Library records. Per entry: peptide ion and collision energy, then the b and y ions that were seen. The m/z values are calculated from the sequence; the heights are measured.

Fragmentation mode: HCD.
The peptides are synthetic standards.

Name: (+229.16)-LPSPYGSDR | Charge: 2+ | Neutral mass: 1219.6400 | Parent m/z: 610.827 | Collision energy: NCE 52
Mass,I(rel),annotation
175.119,100,y1
290.146,8,y2
299.135,3,y5++
343.254,52,b1
377.178,9,y3
434.199,12,y4
440.307,6,b2
527.339,28,b3
597.263,7,y5
694.315,8,y6
781.348,3,y7
878.400,7,y8
//

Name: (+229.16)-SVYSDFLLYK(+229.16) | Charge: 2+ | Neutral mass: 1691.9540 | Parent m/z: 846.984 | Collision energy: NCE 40
Mass,I(rel),annotation
317.202,100,b1
376.276,67,y1
416.271,61,b2
539.339,52,y2
579.334,25,b3
652.423,27,y3
666.366,9,b4
765.507,10,y4
781.393,81,b5
912.576,11,y5
928.461,37,b6
1027.603,3,y6
1041.545,27,b7
1114.635,4,y7
1154.630,9,b8
1277.698,3,y8
1317.693,1,b9
//

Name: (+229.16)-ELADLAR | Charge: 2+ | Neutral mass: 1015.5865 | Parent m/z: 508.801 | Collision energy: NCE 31
Mass,I(rel),annotation
175.119,45,y1
246.156,2,y2
359.240,90,y3
472.297,8,b2
474.267,2,y4
543.334,8,b3
545.304,4,y5
658.361,100,b4
771.445,21,b5
842.482,16,b6
//